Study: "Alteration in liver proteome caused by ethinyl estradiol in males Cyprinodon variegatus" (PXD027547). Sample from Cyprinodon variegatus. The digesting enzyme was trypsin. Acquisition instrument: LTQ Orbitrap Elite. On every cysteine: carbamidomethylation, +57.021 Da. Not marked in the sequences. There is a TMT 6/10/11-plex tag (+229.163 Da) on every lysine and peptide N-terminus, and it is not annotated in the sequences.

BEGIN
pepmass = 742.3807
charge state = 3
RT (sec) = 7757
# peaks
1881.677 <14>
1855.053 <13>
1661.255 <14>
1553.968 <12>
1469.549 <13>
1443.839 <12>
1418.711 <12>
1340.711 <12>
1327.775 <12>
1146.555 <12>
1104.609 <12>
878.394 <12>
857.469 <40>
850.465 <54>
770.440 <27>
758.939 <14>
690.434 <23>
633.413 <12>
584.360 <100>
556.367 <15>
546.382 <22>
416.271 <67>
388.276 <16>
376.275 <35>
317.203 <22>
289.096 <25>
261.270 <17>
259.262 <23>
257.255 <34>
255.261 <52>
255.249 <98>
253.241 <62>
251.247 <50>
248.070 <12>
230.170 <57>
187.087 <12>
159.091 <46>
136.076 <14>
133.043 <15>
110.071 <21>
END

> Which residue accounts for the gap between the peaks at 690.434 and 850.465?
The two peaks differ by 160.031; this matches cysteine (C) with carbamidomethylation, residue mass 160.031.

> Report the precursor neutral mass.
The m/z less the proton mass (1.00728), all multiplied by 3, is 2224.120 Da.

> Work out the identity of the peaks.
133.043 imm. C(cam), 159.091 imm. W, 230.170 intact tag, 248.070 int(SC), 289.096 int(CQ), 317.203 b1, 376.275 y1, 388.276 a2, 416.271 b2, 546.382 y3, 556.367 a4, 584.360 b4, 633.413 y4, 690.434 y5, 770.440 b5, 850.465 y6, 857.469 b6

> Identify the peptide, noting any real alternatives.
{"SVPAWSCQMVCGSGLK": 0.99}

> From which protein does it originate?
Acetyl-CoA acetyltransferase 2 (A0A3Q2DLV3), residues 80 to 95; the same sequence is also encoded elsewhere (other genes: 2).